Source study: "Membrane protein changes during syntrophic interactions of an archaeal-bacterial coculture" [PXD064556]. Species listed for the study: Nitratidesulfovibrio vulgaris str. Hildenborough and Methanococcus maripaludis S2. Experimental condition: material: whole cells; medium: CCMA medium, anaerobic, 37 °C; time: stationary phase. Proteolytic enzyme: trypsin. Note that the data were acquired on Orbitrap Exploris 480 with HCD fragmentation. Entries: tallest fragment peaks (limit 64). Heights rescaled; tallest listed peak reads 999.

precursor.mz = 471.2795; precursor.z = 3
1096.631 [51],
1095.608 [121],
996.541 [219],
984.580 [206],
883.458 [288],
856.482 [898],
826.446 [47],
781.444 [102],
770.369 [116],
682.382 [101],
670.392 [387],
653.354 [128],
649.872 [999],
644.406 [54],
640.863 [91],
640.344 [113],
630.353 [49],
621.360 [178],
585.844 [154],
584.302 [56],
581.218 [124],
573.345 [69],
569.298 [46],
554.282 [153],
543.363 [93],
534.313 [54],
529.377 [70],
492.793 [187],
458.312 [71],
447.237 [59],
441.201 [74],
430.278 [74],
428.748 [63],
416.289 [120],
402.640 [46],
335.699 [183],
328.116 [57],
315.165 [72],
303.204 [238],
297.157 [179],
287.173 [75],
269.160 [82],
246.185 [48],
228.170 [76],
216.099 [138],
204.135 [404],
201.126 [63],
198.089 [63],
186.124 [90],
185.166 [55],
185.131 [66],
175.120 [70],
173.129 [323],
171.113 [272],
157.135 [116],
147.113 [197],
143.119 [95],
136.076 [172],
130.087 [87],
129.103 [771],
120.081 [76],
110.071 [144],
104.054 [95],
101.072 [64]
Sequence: IGASVKPDDILVGK
Reliability: 0.99
Other possibilities: none in contention
Calculated monoisotopic mass: 1410.8082 Da; Error: +6.0 ppm; Intensity explained: 64%; Bond coverage: 11 of 13; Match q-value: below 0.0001; Protein match: DNA-directed RNA polymerase subunit beta (rpoB, Q727C7); Species: Nitratidesulfovibrio vulgaris; Precursor neutral mass: 1410.817 Da; Order not shown by the fragments: S4-V5, P7-D8
Peak annotations: y1-H2O+ at 129.103; y1-NH3+ at 130.087; a2+ at 143.119; y1+ at 147.113; b2+ at 171.113; y2-H2O+ at 186.124; internal-GAS-H2O at 198.089; y2+ at 204.135; internal-GAS at 216.099; internal-VK at 228.170; y3+ at 303.204; internal-GASV at 315.165; internal-PDD at 328.116; y4+ at 416.289; y8++ at 428.748; internal-PDDI at 441.201; y9++ at 492.793; y5+ at 529.377; internal-PDDIL at 554.282; y11++ at 585.844; y12++ at 621.360; y13-H2O++ at 640.863; y6+ at 644.406; y13++ at 649.872; internal-PDDILV at 653.354; y8+ at 856.482; b9+ at 883.458; y9+ at 984.580; b10+ at 996.541